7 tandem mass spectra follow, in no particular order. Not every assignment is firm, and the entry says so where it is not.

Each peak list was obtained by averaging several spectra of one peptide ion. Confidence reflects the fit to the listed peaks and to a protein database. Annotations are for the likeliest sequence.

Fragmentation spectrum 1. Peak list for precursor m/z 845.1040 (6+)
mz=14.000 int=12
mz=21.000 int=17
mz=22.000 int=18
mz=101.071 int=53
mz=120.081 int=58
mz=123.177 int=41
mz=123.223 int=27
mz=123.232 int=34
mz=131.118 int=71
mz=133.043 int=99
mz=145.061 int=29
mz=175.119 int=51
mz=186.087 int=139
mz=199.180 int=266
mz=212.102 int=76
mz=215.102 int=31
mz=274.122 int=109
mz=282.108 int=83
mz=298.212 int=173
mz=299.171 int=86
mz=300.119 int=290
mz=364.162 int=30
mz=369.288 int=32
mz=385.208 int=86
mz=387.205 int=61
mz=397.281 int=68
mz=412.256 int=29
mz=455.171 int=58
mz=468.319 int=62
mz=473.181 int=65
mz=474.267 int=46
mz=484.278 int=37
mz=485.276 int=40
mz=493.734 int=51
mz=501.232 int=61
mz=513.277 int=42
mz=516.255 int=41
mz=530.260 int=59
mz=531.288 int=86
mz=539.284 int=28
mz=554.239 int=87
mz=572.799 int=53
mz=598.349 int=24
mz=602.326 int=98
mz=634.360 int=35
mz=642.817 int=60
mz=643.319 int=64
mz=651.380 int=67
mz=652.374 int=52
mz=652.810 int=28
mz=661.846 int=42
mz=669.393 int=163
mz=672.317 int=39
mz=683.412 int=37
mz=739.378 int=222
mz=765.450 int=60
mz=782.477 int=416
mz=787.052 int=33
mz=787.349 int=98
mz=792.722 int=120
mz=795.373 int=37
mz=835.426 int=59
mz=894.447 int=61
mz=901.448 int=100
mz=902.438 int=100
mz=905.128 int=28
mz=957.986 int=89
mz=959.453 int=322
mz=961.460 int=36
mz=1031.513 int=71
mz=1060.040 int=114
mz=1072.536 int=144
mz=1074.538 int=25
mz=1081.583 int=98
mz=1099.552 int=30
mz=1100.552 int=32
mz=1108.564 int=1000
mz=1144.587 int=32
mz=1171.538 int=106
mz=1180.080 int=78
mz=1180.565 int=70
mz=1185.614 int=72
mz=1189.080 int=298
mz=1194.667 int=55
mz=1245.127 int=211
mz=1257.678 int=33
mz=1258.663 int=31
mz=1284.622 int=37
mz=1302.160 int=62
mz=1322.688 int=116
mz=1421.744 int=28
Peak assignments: 175.119 is y1+ +R; 474.267 is y4+ +PTT; 531.288 is y5+ +G; 602.326 is y6+ +A; 902.438 is y10+; 959.453 is y11+ +G; 1072.536 is y12+ +I; 1185.614 is y13+ +L; 1322.688 is y14+ +H; 661.846 is y14++; 1421.744 is y15+ +V; 901.448 is y18++ +DQH; 957.986 is y19++ +I; 1031.513 is y20++ +F; 1060.040 is y21++ +G; 1108.564 is y22++ +P; 739.378 is y22+++; 792.722 is y23+++ +C[Carbamidomethyl]; 1245.127 is y24++ +L; 298.212 is b3+ +IIA; 397.281 is b4+ +V; 468.319 is b5+ +A; 669.393 is b7+ +SN; 782.477 is b8+ +I; 1081.583 is b11+ +PSD; 1194.667 is b12+ +I; 513.277 is y5-H2O+; 835.426 is y17-NH3++; 1099.552 is y22-H2O++; 1180.080 is y23-NH3++; 651.380 is b7-H2O+; 652.374 is b7-NH3+; 765.450 is b8-NH3+; 199.180 is a2+; 369.288 is a4+; 145.061 is internal SG; 186.087 is internal GQ; 212.102 is internal PN; 215.102 is internal VD; 274.122 is internal LC[Carbamidomethyl]; 282.108 is internal PSD-H2O; 299.171 is internal GQI; 300.119 is internal PSD; 387.205 is internal ILC[Carbamidomethyl]; 412.256 is internal GQIL; 473.181 is internal PNC[Carbamidomethyl]T; 530.260 is internal PGFID; 101.071 is immonium Q; 120.081 is immonium F; 133.043 is immonium C(cam); 1180.565 is y23-NH3++ isotope
Interpretation: IIAVASNIPSDIVPNC[Carbamidomethyl]TVVDLSGQILC[Carbamidomethyl]PGFIDQHVHLIGGGGEAGPTTR 99%

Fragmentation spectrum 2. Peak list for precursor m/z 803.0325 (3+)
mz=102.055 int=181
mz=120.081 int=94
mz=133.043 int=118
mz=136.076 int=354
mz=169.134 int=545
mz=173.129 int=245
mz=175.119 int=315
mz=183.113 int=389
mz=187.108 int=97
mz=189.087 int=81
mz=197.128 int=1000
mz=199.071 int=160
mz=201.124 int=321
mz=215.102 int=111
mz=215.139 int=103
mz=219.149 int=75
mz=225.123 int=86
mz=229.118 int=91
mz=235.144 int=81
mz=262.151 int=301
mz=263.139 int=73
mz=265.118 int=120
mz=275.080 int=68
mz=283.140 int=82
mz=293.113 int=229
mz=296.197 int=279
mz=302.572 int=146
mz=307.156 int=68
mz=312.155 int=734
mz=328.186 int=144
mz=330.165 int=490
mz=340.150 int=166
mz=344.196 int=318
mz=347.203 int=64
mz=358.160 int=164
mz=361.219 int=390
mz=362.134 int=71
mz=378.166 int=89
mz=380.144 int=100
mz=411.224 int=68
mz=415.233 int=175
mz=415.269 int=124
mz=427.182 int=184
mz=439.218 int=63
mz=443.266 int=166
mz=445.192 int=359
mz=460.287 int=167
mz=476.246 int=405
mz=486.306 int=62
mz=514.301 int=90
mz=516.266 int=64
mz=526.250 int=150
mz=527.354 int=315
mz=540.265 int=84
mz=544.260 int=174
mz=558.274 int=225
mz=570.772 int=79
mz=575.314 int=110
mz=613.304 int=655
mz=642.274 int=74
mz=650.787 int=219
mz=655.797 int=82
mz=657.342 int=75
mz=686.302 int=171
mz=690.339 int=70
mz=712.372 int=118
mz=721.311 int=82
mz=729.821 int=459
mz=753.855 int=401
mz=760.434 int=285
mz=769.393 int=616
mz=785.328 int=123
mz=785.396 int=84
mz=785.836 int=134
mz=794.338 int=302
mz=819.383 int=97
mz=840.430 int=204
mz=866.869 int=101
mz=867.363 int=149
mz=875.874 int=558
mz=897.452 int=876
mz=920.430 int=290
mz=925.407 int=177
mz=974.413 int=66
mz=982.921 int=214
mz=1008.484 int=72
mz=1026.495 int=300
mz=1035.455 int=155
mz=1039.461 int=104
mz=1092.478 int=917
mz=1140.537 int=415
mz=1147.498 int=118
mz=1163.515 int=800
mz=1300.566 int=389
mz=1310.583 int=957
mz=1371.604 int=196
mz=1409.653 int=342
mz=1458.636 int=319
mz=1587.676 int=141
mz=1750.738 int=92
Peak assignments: 175.119 is y1+ +R; 262.151 is y2+ +S; 361.219 is y3+ +V; 476.246 is y4+ +D; 613.304 is y5+ +H; 307.156 is y5++; 712.372 is y6+ +V; 769.393 is y7+ +G; 840.430 is y8+ +A; 897.452 is y9+ +G; 1026.495 is y10+ +E; 1140.537 is y11+ +N; 570.772 is y11++; 1300.566 is y12+ +C[Carbamidomethyl]; 650.787 is y12++; 1371.604 is y13+ +A; 686.302 is y13++; 1458.636 is y14+ +S; 729.821 is y14++; 1587.676 is y15+ +E; 794.338 is y15++; 1750.738 is y16+ +Y; 875.874 is y16++; 925.407 is y17++ +V; 982.921 is y18++ +D; 1039.461 is y19++ +L; 1147.498 is y21++ +SE; 201.124 is b2+ +IS; 330.165 is b3+ +E; 558.274 is b5+ +LD; 657.342 is b6+ +V; 1008.484 is y10-H2O+; 642.274 is y12-NH3++; 721.311 is y14-NH3++; 785.836 is y15-NH3++; 866.869 is y16-H2O++; 867.363 is y16-NH3++; 974.413 is y18-NH3++; 183.113 is b2-H2O+; 312.155 is b3-H2O+; 540.265 is b5-H2O+; 173.129 is a2+; 187.108 is internal VS; 215.102 is internal DV; 229.118 is internal LD; 235.144 is internal VY-CO; 263.139 is internal VY; 265.118 is internal YE-CO; 275.080 is internal C[Carbamidomethyl]N; 293.113 is internal YE; 328.186 is internal LDV; 340.150 is internal ELD-H2O; 358.160 is internal ELD; 362.134 is internal YES-H2O; 378.166 is internal DVY; 380.144 is internal YES; 445.192 is internal SELD; 102.055 is immonium E; 133.043 is immonium C(cam); 136.076 is immonium Y
Interpretation: ISELDVYESAC[Carbamidomethyl]NEGAGVHDVSR 99%

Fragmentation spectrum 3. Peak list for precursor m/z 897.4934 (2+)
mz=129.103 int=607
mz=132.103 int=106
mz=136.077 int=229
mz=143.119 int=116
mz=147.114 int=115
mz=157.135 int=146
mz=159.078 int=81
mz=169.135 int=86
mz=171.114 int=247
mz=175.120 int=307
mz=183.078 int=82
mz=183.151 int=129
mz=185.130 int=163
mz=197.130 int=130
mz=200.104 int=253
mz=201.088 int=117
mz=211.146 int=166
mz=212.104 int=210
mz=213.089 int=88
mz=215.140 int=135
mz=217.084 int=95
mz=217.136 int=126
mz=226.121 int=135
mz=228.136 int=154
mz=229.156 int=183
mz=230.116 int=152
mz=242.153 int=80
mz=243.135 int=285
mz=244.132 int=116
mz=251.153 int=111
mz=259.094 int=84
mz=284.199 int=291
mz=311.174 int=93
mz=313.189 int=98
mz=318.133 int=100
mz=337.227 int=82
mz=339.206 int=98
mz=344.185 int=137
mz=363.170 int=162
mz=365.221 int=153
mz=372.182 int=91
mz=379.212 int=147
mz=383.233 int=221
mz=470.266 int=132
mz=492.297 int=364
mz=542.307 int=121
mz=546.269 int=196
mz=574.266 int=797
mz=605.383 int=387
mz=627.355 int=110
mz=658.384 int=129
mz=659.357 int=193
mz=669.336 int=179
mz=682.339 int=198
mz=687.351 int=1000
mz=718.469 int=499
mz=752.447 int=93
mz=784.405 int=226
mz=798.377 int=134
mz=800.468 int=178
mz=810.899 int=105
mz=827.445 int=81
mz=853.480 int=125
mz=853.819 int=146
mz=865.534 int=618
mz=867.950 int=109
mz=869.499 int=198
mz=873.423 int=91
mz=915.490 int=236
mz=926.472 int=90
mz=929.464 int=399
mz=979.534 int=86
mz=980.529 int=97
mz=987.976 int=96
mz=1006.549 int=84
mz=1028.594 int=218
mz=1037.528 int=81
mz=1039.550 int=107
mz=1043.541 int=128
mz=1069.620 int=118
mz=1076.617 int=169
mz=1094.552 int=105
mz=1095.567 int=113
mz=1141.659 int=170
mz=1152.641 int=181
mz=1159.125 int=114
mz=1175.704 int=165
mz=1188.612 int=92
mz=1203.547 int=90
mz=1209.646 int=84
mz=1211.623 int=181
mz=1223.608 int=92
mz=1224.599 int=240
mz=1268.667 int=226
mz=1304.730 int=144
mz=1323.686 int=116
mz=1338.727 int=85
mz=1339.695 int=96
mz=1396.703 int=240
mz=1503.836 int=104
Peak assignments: 132.103 is y1+ +L; 929.464 is y10+; 185.130 is b2+ +IA; 379.212 is b4+ +HG; 492.297 is b5+ +I; 605.383 is b6+ +I; 718.469 is b7+ +I; 865.534 is b8+ +F; 1175.704 is b12+; 243.135 is y2-H2O+; 372.182 is y3-H2O+; 658.384 is b14-H2O++; 157.135 is a2+; 212.104 is internal PGG; 230.116 is internal GTA; 284.199 is internal GII; 311.174 is internal PGGV
Interpretation: IAHGIIIFPGGVGTAEEL 99%

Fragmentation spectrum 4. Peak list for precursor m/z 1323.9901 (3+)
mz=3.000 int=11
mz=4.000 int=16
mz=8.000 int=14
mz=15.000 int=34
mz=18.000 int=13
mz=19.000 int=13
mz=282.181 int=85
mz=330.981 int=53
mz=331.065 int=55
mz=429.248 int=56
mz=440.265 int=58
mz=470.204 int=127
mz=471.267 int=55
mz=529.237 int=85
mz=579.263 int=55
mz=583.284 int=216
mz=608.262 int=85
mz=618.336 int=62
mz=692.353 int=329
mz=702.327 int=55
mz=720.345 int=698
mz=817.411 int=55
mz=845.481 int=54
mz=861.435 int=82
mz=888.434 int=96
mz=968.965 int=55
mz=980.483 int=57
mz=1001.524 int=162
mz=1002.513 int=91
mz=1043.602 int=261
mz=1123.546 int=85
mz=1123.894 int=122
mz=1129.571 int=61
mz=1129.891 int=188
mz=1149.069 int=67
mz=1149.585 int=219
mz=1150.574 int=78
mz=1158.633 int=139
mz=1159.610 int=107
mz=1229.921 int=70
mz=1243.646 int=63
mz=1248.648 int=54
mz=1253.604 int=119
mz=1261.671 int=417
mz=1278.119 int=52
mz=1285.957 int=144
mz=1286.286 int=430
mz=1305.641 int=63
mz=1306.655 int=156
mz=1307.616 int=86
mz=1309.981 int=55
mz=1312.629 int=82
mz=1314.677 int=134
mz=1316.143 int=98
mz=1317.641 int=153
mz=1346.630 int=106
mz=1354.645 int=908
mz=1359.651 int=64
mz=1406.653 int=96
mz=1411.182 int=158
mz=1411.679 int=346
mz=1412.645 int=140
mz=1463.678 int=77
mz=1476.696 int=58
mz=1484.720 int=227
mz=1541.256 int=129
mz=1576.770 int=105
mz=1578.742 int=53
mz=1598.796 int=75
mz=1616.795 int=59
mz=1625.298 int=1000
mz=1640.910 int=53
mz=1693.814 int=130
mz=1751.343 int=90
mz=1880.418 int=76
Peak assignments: 471.267 is y4+; 618.336 is y5+ +F; 1043.602 is y9+; 1158.633 is y10+ +D; 968.965 is y16++; 1278.119 is y22++; 1411.679 is y25++ +IPG; 1880.418 is y33++; 1286.286 is y34+++ +P; 282.181 is b3+ +IPA; 583.284 is b5+ +WD; 720.345 is b6+ +H; 817.411 is b7+ +P; 888.434 is b8+ +A; 1001.524 is b9+ +L; 1261.671 is b11+ +FI; 1406.653 is b25++; 1346.630 is y24-NH3++; 1476.696 is y26-NH3++; 1616.795 is y29-H2O++; 702.327 is b6-H2O+; 1243.646 is b11-H2O+; 692.353 is a6+; 429.248 is internal PALF; 470.204 is internal PAWD; 1002.513 is b9+ isotope
Interpretation: IPAWDHPALFIPGGN[Deamidated]SPYVSEQYRDDLLAQFPQAR 85%

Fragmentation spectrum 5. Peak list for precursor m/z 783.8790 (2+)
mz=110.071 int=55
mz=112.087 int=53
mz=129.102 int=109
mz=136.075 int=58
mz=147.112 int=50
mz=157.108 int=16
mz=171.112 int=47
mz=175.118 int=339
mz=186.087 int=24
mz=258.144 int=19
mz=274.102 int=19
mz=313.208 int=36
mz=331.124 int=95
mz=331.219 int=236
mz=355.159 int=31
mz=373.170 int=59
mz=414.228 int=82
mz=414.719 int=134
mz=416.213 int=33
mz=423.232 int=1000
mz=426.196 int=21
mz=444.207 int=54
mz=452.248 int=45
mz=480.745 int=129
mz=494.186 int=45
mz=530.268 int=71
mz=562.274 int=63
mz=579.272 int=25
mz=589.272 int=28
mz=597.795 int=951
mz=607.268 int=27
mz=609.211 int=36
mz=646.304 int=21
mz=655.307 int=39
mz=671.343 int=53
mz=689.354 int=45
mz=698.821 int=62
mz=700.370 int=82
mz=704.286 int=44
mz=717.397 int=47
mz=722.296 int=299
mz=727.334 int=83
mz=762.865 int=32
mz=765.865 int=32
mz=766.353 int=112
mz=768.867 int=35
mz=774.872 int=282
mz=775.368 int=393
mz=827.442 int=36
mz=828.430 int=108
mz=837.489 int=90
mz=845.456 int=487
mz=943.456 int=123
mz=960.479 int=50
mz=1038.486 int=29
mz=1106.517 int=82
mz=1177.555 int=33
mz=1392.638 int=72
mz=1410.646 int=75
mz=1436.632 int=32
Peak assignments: 175.118 is y1+ +R; 331.219 is y2+ +R; 717.397 is y6+; 845.456 is y7+ +Q; 423.232 is y7++; 960.479 is y8+ +N[Deamidated]; 480.745 is y8++; 562.274 is y9++ +Y; 597.795 is y10++ +A; 655.307 is y11++ +D; 698.821 is y12++ +S; 727.334 is y13++ +G; 171.112 is b2+ +IG; 258.144 is b3+ +S; 373.170 is b4+ +D; 444.207 is b5+ +A; 607.268 is b6+ +Y; 722.296 is b7+ +N[Deamidated]; 1392.638 is b13+; 157.108 is y1-H2O+; 313.208 is y2-H2O+; 530.268 is y4-NH3+; 700.370 is y6-NH3+; 827.442 is y7-H2O+; 828.430 is y7-NH3+; 414.228 is y7-H2O++; 414.719 is y7-NH3++; 943.456 is y8-NH3+; 1106.517 is y9-NH3+; 1177.555 is y10-NH3+; 646.304 is y11-H2O++; 1436.632 is y13-NH3+; 355.159 is b4-H2O+; 426.196 is b5-H2O+; 704.286 is b7-H2O+; 416.213 is a5+; 579.272 is a6+; 774.872 is p-H2O++; 775.368 is p-NH3++; 186.087 is internal QG; 274.102 is internal SDA; 331.124 is internal GSDA; 112.087 is immonium R-NH3; 136.075 is immonium Y
Interpretation: IGSDAYN[Deamidated]QGLSERR 99%

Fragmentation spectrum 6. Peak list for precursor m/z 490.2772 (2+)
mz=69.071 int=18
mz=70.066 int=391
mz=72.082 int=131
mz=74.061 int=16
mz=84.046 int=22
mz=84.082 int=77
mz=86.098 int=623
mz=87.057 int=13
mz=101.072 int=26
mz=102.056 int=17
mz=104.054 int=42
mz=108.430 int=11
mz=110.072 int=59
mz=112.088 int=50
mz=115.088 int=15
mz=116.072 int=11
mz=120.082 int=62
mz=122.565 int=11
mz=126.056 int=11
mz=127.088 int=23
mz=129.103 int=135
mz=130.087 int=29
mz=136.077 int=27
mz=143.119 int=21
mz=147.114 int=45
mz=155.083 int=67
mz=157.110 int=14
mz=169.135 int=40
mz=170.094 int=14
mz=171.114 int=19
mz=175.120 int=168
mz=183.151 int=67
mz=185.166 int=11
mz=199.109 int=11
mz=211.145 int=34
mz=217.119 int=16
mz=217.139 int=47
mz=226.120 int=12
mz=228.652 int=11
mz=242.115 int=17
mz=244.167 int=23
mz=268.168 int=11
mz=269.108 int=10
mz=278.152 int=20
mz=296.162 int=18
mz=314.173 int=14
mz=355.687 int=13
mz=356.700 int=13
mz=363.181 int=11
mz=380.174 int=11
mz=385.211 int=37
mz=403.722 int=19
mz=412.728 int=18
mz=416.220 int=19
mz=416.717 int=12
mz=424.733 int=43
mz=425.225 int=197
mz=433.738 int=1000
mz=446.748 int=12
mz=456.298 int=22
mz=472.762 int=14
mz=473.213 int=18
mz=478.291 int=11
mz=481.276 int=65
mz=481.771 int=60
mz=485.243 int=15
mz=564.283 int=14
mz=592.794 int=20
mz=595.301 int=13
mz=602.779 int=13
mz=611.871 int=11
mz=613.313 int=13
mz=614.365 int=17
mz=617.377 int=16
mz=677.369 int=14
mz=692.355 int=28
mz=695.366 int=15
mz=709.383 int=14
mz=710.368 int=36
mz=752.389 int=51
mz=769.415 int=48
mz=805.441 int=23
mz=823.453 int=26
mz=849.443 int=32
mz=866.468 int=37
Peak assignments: 175.120 is y1+ +R; 478.291 is y3+ +FR; 356.700 is y5++ +SF; 769.415 is y6+ +G; 385.211 is y6++; 866.468 is y7+ +P; 433.738 is y7++; 211.145 is b2+ +IP; 268.168 is b3+ +G; 805.441 is b7+; 157.110 is y1-H2O+; 695.366 is y5-NH3+; 752.389 is y6-NH3+; 849.443 is y7-NH3+; 424.733 is y7-H2O++; 425.225 is y7-NH3++; 183.151 is a2+; 481.276 is p-H2O++; 481.771 is p-NH3++; 127.088 is internal PG-CO; 155.083 is internal PG; 242.115 is internal PGS; 692.355 is internal PGSFFR; 70.066 is immonium P; 86.098 is immonium L/I; 112.088 is immonium R-NH3; 120.082 is immonium F
Interpretation: IPGSFFRR 95%

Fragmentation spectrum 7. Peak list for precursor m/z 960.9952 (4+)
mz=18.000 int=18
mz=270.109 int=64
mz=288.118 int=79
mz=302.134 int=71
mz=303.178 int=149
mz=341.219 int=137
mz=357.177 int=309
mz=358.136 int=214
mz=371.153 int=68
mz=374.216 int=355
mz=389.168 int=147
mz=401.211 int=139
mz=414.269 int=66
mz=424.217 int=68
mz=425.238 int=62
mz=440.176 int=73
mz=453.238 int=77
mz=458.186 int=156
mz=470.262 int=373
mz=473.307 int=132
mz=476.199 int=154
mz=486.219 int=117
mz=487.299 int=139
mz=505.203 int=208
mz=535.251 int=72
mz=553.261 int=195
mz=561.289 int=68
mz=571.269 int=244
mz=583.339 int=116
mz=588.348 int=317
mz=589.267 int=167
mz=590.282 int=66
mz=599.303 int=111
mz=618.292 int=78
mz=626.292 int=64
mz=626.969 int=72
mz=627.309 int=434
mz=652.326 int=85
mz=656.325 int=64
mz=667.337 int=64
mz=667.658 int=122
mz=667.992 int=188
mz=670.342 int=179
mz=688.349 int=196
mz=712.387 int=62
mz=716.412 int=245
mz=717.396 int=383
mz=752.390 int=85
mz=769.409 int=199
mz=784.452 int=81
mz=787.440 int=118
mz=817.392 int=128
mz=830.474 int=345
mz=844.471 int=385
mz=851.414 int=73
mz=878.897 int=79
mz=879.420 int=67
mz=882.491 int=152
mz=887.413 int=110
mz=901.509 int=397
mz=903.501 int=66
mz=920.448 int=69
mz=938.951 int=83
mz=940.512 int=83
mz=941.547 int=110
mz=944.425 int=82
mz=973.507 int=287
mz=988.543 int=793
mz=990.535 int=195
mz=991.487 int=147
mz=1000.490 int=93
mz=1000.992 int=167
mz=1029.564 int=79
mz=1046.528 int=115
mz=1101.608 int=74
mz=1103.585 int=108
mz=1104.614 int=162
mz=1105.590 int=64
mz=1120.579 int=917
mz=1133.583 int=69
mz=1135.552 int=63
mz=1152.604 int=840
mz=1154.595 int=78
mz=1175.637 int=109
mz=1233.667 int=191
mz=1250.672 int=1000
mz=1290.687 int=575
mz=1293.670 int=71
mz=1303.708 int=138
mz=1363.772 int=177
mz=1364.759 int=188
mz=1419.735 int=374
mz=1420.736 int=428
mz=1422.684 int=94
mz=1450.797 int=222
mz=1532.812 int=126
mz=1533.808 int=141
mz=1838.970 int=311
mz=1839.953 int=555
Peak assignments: 473.307 is y4+; 716.412 is y6+ +GW; 787.440 is y7+ +A; 844.471 is y8+ +G; 973.507 is y9+ +E; 1120.579 is y10+ +F; 1233.667 is y11+ +I; 1290.687 is y12+ +G; 1419.735 is y13+ +E; 1532.812 is y14+ +L; 920.448 is b17++; 270.109 is internal DGP; 341.219 is internal IIN; 357.177 is internal INE; 470.262 is internal IINE; 486.219 is internal NELE; 1420.736 is y13+ isotope; 1533.808 is y14+ isotope
Interpretation: IN[Deamidated]C[Carbamidomethyl]NLQRLDGPVTGN[Deamidated]GKIINELEGIFEGAGWNVIK 60%; or INC[Carbamidomethyl]N[Deamidated]LQRLDGPVTGN[Deamidated]GKIINELEGIFEGAGWNVIK 10%; or IN[Deamidated]C[Carbamidomethyl]N[Deamidated]LQRLDGPVTGNGKIINELEGIFEGAGWNVIK 10%
The site of the modification is ambiguous.

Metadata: The biological source of the sample is Escherichia coli. Method used for fragmentation: HCD.